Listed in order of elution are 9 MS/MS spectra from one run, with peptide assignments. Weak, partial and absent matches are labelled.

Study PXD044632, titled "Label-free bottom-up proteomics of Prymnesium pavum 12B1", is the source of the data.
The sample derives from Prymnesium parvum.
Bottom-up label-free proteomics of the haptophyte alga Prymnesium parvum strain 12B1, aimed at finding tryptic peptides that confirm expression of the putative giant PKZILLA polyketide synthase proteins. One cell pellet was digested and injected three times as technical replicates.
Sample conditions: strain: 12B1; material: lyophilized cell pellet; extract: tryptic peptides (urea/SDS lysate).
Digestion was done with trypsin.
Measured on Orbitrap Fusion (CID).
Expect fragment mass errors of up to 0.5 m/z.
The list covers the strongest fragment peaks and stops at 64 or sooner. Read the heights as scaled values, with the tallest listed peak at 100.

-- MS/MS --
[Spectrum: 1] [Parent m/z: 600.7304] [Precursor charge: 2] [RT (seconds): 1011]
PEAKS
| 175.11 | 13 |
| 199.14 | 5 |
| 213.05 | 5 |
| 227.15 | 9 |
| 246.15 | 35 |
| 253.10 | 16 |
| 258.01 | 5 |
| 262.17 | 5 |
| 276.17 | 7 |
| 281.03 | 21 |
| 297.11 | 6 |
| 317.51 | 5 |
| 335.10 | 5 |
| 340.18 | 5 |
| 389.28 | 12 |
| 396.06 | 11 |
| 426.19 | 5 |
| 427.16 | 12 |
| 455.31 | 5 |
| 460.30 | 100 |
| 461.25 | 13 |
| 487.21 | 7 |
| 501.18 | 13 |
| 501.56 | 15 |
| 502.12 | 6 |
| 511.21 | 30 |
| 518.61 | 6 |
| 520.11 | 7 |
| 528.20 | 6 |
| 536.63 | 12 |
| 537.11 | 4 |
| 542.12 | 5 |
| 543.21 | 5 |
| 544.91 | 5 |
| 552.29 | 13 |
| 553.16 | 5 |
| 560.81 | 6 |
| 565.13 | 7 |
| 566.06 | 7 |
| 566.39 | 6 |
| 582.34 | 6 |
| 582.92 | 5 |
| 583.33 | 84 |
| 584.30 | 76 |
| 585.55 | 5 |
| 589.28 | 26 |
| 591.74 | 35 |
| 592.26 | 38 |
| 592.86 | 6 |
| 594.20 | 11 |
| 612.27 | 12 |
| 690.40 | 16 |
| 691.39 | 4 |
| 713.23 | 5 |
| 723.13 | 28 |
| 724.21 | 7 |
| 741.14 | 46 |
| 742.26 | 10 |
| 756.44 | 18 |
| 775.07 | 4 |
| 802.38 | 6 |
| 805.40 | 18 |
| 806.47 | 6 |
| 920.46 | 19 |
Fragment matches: y1+ (175.11), a2+ (253.10), y2+ (262.17), b2+ (281.03), b3+ (396.06), y4+ (460.30), y4+ iso1 (461.25), b4+ (511.21), y5+ (589.28), precursor-H2O++ (591.74), b5-H2O+ (594.20), b5+ (612.27), y6+ (690.40), y6+ iso1 (691.39), a6+ (713.23), b6-H2O+ (723.13), b6-H2O+ iso1 (724.21), b6+ (741.14), b6+ iso1 (742.26), y7+ (805.40), y7+ iso1 (806.47), y8+ (920.46)
Proposed peptide: C(pyrocam)HDDTEPTSR [more likely than not, 75%]
Precursor neutral mass: 1199.446 Da

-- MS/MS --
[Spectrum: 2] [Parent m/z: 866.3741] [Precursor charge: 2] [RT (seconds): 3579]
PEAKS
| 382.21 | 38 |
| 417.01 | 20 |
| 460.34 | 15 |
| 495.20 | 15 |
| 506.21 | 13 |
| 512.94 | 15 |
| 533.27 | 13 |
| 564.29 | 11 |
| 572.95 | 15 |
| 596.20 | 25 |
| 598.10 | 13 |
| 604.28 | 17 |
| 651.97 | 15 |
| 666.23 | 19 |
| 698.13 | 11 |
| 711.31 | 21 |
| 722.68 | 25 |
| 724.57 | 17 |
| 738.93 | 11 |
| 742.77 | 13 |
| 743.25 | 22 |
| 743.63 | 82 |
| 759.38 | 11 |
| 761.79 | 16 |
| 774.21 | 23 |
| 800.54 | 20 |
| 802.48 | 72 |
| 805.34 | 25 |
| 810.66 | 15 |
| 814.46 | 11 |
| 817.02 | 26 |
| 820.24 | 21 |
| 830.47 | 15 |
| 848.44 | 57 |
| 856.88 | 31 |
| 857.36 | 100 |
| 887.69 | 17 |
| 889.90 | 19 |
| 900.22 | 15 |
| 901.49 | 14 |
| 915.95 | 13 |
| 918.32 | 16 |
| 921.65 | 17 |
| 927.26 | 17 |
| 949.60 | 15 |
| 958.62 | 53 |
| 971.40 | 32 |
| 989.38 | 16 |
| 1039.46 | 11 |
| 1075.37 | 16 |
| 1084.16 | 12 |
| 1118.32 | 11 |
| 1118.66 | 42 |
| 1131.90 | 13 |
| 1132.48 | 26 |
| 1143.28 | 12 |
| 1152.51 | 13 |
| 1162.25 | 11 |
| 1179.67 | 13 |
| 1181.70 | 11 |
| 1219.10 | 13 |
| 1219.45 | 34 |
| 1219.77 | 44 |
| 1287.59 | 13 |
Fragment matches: b3+ (382.21), b4-H2O+ (495.20), y5+ (533.27), b5-H2O+ (596.20), y7+ (743.63), b6+ (774.21), y8+ (814.46), precursor-H2O++ (857.36), y9+ (901.49), b8+ (918.32), y10+ (958.62), b9-H2O+ (971.40), b9+ (989.38), y11+ (1118.66), y12+ (1219.77)
Proposed peptide: C(pyrocam)HTMTC(cam)GSAPISAEVK [more likely than not, 70%]
Precursor neutral mass: 1730.734 Da

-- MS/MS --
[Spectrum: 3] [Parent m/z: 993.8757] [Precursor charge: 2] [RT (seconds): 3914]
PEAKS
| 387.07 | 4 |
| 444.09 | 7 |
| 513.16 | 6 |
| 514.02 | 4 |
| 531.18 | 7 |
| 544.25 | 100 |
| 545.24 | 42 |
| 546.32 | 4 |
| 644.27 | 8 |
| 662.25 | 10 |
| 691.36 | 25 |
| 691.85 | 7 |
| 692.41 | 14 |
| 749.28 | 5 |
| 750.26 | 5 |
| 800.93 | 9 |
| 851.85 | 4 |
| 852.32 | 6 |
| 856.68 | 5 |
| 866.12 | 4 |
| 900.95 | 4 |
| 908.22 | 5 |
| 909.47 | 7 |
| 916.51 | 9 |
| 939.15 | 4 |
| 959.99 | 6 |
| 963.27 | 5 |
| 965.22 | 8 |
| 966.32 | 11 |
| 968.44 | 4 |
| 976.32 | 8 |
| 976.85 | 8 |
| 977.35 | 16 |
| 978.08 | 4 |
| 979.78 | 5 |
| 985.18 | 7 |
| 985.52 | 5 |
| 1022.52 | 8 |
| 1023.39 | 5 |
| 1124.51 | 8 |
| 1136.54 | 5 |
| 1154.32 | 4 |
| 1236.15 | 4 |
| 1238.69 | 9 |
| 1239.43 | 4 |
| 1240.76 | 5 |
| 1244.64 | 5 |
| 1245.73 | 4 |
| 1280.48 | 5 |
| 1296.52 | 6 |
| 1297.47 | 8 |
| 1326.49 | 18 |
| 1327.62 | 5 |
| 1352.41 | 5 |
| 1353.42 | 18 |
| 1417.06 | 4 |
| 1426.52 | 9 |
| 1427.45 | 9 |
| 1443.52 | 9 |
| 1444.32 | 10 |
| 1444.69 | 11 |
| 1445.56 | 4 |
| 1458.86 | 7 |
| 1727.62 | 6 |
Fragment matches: b3+ (387.07), b4+ (444.09), b5-H2O+ (513.16), b5+ (531.18), y5+ (544.25), y5+ iso1 (545.24), b6-H2O+ (644.27), b6+ (662.25), y6+ (691.36), b7+ (749.28), y15++ (800.93), b9+ (965.22), y9+ (1022.52), y9+ iso1 (1023.39), b11+ (1136.54), y11+ (1238.69), b12+ (1296.52), b13-NH3+ (1426.52), b13-NH3+ iso1 (1427.45), b13+ (1443.52)
Proposed peptide: (fo)-NDEGSMSDTNGC(cam)FPGQSR [highly likely, 90%]
Modifications: formylation on the N-terminus and carbamidomethylation on C12 | Chemical formula: C76H115N25O34S2 | Bonds covered: 9 of 17 | Precursor neutral mass: 1985.737 Da

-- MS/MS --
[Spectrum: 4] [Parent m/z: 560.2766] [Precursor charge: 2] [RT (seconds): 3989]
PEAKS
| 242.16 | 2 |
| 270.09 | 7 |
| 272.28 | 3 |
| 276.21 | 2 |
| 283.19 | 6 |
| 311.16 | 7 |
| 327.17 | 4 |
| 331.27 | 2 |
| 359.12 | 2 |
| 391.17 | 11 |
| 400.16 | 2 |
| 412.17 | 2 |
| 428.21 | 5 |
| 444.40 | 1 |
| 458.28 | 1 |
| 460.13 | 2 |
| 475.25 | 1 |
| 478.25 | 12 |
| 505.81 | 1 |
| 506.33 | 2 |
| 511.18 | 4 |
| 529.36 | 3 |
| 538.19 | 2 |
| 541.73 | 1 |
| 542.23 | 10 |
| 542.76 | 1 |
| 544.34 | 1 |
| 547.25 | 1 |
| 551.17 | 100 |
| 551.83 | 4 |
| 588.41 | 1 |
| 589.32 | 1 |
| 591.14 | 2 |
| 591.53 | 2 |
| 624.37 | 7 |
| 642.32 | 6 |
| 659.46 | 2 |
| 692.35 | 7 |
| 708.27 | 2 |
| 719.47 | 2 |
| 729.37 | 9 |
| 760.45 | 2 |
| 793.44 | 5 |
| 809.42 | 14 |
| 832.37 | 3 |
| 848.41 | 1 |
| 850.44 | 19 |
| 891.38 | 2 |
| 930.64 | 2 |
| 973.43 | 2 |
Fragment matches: a3+ (242.16), b3+ (270.09), b4+ (327.17), y3+ (391.17), b5+ (428.21), y4+ (478.25), b6-H2O+ (511.18), b6+ (529.36), precursor-H2O++ (551.17), b7-H2O+ (624.37), b7+ (642.32), y6+ (692.35), b8+ (729.37), y7+ (793.44), y8-H2O+ (832.37), y8+ (850.44)
Proposed peptide: (fo)-AGLGTTLSDEK [more likely than not, 80%]
Precursor neutral mass: 1118.539 Da

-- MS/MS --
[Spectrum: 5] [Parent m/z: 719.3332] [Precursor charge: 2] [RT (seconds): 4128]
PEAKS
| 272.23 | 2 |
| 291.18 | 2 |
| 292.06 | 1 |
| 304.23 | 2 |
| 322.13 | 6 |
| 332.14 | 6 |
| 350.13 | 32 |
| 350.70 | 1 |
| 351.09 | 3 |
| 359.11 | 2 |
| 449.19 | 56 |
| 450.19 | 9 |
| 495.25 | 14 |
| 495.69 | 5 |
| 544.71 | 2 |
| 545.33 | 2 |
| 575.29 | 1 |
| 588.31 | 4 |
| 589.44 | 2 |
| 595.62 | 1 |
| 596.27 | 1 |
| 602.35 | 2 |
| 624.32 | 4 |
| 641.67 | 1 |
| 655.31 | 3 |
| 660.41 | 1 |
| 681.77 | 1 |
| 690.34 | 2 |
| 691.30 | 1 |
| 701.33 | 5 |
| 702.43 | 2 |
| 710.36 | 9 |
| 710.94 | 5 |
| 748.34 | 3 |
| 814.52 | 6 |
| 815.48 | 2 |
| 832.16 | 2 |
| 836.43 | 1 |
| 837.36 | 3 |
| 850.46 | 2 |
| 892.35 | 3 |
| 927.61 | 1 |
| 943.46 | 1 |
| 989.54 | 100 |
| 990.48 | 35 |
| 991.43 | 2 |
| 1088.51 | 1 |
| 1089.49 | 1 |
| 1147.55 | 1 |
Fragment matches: y3+ (291.18), a3+ (322.13), b3-H2O+ (332.14), b3+ (350.13), b4+ (449.19), b4+ iso1 (450.19), y10++ (495.25), y6+ (588.31), y6+ iso1 (589.44), b7+ (690.34), precursor-H2O++ (710.36), y7+ (748.34), y9+ (892.35), y10+ (989.54), y10+ iso1 (990.48)
Proposed peptide: (fo)-GTYVPGSC(cam)PSIGSK [about even, 40%]
Precursor neutral mass: 1436.652 Da

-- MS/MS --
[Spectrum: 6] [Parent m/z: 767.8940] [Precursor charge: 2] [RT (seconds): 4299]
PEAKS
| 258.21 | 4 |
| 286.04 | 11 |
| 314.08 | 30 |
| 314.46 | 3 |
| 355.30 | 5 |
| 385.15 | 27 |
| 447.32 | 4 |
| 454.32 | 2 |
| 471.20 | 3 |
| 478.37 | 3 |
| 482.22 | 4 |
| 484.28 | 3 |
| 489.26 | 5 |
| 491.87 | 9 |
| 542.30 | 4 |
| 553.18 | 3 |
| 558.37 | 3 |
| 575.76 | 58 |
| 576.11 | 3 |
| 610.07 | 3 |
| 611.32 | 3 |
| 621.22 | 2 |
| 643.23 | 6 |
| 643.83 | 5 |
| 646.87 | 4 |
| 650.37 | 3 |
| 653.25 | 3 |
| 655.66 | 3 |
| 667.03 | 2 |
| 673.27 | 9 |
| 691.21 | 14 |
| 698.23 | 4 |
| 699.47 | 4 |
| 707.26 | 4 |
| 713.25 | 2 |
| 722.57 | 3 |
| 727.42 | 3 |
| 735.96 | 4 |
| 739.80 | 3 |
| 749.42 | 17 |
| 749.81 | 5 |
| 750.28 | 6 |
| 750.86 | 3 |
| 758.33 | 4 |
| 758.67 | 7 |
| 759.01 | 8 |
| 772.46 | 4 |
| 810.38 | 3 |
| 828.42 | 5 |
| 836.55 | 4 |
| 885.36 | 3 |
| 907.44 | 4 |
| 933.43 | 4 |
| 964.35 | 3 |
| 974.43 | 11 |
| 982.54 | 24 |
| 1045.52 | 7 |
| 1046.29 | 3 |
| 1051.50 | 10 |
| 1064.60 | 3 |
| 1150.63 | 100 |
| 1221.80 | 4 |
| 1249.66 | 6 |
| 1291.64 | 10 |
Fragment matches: a3+ (286.04), b3+ (314.08), y3-H2O+ (355.30), b4+ (385.15), a5+ (454.32), b5+ (482.22), y8++ (491.87), b6+ (553.18), y10++ (575.76), y11++ (611.32), b7+ (650.37), y5+ (673.27), precursor-H2O++ (759.01), y6+ (772.46), y8+ (982.54), y10+ (1150.63), y11+ (1221.80), b12+ (1291.64)
Proposed peptide: (fo)-VDAAPAPIVYHEPK [highly likely, 90%]
Modifications: formylation on the N-terminus | Chemical formula: C71H107N17O21 | Bonds covered: 8 of 13 | Precursor neutral mass: 1533.773 Da

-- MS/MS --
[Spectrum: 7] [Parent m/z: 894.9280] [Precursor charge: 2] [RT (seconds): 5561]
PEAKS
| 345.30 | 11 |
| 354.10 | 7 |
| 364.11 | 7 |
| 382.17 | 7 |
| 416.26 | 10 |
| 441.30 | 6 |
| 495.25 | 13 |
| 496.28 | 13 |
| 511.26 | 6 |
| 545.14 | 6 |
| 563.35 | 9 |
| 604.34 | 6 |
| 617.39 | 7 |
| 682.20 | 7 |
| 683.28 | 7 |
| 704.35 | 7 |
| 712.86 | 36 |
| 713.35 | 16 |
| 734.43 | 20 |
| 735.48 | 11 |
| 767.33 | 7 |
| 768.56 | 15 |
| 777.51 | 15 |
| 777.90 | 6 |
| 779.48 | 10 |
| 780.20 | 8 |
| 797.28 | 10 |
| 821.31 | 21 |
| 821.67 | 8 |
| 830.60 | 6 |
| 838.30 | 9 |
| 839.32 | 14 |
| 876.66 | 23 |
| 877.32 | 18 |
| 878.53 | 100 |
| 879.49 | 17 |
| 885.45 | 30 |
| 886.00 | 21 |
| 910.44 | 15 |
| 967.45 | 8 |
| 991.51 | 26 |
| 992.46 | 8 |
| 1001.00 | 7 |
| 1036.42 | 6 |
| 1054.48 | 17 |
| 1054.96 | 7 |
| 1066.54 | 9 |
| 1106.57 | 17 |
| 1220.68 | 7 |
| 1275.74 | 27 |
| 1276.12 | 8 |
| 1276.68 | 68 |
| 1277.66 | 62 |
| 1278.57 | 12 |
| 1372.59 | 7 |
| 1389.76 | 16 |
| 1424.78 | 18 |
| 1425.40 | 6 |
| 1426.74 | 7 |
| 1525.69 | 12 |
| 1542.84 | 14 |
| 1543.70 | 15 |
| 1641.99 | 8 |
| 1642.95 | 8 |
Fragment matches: y3+ (345.30), b3+ (364.11), y4+ (416.26), b4+ (511.26), y5+ (563.35), b6+ (682.20), y14++ (712.86), y7+ (734.43), y7+ iso1 (735.48), y15-H2O++ (768.56), y15++ (777.51), b7-NH3+ (780.20), b7+ (797.28), y9+ (878.53), y9+ iso1 (879.49), precursor-H2O++ (885.45), b8+ (910.44), b9+ (967.45), y10+ (991.51), y10+ iso1 (992.46), b10-H2O+ (1036.42), b10+ (1054.48), y11+ (1106.57), y12+ (1220.68), y13+ (1277.66), y13+ iso1 (1278.57), b13+ (1372.59), y14+ (1424.78), b14-NH3+ (1426.74), b15-NH3+ (1525.69), b15+ (1542.84), b15+ iso1 (1543.70)
Proposed peptide: AYEFGNDLGSGNFAVVK with an M+1 precursor [almost certain, 99%]
Modifications: none | Chemical formula: C81H118N20O26 | Bonds covered: 13 of 16 | Precursor neutral mass: 1787.841 Da (M+1 peak)

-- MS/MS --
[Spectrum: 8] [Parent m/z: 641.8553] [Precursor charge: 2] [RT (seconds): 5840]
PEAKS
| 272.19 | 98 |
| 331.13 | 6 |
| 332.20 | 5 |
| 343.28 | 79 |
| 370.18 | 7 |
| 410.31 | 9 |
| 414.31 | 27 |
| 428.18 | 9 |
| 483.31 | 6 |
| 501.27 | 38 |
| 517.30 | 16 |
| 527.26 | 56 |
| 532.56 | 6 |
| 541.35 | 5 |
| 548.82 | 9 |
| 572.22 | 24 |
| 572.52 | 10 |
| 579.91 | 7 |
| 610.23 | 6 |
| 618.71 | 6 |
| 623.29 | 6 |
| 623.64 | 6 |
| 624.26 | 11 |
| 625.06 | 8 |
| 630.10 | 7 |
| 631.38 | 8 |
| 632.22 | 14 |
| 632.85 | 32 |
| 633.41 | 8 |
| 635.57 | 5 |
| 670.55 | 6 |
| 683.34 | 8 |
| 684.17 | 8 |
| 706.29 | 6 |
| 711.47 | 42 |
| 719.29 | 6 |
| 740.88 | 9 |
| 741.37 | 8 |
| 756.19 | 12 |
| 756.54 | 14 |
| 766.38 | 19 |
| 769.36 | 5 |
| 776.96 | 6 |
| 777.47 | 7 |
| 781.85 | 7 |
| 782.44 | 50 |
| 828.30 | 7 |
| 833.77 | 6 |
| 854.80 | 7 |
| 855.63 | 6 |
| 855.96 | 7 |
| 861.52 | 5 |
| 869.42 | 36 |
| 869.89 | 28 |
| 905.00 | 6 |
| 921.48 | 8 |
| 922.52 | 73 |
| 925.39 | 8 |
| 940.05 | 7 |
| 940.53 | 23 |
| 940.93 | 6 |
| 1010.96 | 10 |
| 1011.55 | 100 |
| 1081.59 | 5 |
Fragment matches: y2+ (272.19), y3+ (343.28), b4-H2O+ (410.31), y4+ (414.31), b4+ (428.18), y5-H2O+ (483.31), y5+ (501.27), b5+ (527.26), y6+ (572.22), b6-NH3+ (623.29), precursor-H2O++ (632.85), b7+ (711.47), y8+ (756.54), b8+ (782.44), b9+ (869.42), b10-H2O+ (922.52), b10+ (940.53), b11+ (1011.55)
Proposed peptide: (fo)-QLSAVIAASAAPR [highly likely, 90%]
Modifications: formylation on the N-terminus | Chemical formula: C55H95N17O18 | Bonds covered: 7 of 12 | Precursor neutral mass: 1281.696 Da

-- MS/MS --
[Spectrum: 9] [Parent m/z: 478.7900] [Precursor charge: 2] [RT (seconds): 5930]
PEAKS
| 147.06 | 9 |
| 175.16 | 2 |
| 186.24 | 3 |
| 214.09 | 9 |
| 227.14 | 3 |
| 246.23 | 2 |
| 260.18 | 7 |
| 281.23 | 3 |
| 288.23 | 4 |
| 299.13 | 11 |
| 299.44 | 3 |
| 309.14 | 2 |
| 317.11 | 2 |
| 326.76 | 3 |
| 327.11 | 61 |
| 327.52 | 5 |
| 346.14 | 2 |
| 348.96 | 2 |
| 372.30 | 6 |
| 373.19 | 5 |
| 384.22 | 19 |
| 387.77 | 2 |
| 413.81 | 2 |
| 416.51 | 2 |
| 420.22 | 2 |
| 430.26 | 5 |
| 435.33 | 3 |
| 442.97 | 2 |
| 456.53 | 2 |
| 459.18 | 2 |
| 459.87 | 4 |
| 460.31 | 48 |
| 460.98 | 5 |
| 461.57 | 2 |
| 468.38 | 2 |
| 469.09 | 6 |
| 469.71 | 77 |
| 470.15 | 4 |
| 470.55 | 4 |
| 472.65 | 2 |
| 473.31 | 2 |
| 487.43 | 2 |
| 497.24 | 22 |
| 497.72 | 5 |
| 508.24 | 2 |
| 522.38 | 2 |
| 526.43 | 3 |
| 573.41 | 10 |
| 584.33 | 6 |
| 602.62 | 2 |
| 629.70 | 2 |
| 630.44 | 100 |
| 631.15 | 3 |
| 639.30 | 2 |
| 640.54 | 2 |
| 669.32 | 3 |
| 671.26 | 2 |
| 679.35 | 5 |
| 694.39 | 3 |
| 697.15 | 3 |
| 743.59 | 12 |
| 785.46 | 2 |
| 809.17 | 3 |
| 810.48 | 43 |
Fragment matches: y1+ (147.06), b2+ (214.09), y2+ (260.18), a3+ (299.13), b3+ (327.11), y7++ (372.30), b4+ (384.22), y4+ (460.31), precursor-H2O++ (469.71), b5+ (497.24), y5+ (573.41), b6+ (584.33), y6+ (630.44), b7-H2O+ (679.35), y7+ (743.59), b8+ (810.48)
Proposed peptide: (fo)-NAIGISLIK [highly likely, 90%]
Modifications: formylation on the N-terminus | Chemical formula: C43H77N11O13 | Bonds covered: 7 of 8 | Precursor neutral mass: 955.565 Da